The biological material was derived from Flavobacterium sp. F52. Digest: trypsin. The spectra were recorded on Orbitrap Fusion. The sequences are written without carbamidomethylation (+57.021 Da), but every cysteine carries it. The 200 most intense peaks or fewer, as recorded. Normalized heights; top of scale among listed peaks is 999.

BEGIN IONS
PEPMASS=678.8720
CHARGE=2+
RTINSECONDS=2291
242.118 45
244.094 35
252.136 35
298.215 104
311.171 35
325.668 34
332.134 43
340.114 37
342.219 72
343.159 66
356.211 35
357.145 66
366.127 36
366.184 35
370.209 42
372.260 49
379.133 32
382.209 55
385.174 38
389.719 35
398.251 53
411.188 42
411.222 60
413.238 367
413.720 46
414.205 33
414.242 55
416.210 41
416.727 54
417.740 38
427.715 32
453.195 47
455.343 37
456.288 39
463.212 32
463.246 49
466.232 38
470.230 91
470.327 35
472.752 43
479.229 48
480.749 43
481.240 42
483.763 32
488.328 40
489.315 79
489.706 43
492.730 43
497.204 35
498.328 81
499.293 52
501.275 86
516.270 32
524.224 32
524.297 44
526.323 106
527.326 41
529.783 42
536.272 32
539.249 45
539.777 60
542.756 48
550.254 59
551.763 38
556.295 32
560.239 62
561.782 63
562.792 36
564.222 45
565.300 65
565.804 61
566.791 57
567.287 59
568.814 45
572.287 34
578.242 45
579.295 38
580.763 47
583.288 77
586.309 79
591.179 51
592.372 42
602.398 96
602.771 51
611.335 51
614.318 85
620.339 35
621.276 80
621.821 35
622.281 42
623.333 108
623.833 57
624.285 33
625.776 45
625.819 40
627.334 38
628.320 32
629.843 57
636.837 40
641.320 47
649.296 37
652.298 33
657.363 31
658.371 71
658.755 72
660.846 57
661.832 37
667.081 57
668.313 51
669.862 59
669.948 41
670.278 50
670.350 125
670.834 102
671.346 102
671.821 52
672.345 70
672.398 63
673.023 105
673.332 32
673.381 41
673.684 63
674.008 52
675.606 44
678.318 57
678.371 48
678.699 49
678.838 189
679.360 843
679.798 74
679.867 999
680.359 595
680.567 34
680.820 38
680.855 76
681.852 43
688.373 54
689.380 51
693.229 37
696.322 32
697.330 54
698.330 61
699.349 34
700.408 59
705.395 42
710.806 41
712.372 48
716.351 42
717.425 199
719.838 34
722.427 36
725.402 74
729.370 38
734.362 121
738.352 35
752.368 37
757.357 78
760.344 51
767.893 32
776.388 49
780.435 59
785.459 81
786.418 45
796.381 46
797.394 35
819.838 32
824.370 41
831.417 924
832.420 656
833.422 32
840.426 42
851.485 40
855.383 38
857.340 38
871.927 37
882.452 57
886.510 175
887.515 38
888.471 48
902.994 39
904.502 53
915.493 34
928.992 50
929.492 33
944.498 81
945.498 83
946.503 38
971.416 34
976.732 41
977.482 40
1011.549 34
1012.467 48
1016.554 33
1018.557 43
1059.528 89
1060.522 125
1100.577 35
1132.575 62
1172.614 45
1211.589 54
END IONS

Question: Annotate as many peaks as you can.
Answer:
621.276,y6
734.362,y7
831.417,y8
416.210,y8^2+
944.498,y9
472.752,y9^2+
1059.528,y10
1172.614,y11
298.215,b3
413.238,b4
526.323,b5
716.351,y7-H2O
498.328,a5
669.862,prec-H2O^2+
670.350,prec-NH3^2+
382.209,internal-PLGN
414.242,b4 M+1
527.326,b5 M+1
622.281,y6 M+1
832.420,y8 M+1
833.422,y8 M+2
945.498,y9 M+1
946.503,y9 M+2

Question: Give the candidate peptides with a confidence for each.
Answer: AILDLPLGNTDSK
Posterior probability: 99%

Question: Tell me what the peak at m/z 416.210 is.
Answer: The ion observed at m/z 416.210 is y8^2+. It represents the last 8 residues (PLGNTDSK), charge 2+.

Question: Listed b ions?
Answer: b3, b4 and b5.

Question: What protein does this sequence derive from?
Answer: N5-carboxyaminoimidazole ribonucleotide synthase (purK, A0A2N9P847, Flavobacterium columnare), residues 296 to 308 (not unique: other genes encoding it, 1).

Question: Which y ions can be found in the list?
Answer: y6, y7, y8, y9, y10 and y11.